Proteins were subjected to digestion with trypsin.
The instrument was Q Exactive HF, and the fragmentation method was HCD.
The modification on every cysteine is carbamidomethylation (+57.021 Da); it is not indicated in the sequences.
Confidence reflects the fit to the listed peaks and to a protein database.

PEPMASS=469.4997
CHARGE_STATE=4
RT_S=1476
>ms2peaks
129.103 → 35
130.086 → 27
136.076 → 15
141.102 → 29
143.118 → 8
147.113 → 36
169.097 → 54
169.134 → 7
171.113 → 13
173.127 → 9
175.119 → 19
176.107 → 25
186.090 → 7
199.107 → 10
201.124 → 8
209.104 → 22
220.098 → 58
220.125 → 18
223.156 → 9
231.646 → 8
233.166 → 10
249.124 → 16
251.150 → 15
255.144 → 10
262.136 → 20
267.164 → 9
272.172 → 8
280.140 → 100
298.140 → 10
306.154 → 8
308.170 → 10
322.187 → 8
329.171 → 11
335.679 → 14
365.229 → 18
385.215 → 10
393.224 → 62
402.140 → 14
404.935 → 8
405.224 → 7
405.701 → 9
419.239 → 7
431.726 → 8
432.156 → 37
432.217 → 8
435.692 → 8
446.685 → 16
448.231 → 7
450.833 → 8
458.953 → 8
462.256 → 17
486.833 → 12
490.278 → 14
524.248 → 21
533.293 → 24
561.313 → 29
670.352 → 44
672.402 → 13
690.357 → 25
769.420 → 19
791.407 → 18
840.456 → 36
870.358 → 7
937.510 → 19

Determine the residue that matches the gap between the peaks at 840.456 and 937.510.
The step is 97.054; proline (P) has residue mass 97.053 and matches it.

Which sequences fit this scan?
AAHLPAEFTPAVHASLDK
Estimated probability: 99%

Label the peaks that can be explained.
mz,ion
280.140,b3
393.224,b4
169.097,internal PA
670.352,y6
147.113,y1
840.456,y8
129.103,y1-H2O
141.102,internal PA-CO
561.313,b6
130.086,y1-NH3
690.357,b7
533.293,y5
209.104,internal AH
262.136,y2
937.510,y9
769.420,y7
365.229,a4
462.256,y4
249.124,internal FT
251.150,internal HL
335.679,y6++
490.278,b5
171.113,internal AV
199.107,internal TP
298.140,internal PAE
308.170,internal AVH
385.215,y7++
223.156,internal HL-CO
173.127,internal SL-CO
143.118,internal AV-CO
322.187,internal AHL
201.124,internal SL
419.239,internal AHLP
405.224,internal PAVH
448.231,b13+++

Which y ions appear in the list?
y1, y2, y4, y5, y6, y7, y8 and y9.

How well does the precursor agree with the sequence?
Calculation gives m/z 469.4994, hence an error of +0.6 ppm.

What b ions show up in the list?
b3, b4, b5, b6, b7 and b13.

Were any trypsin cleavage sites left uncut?
Missed cleavages: none.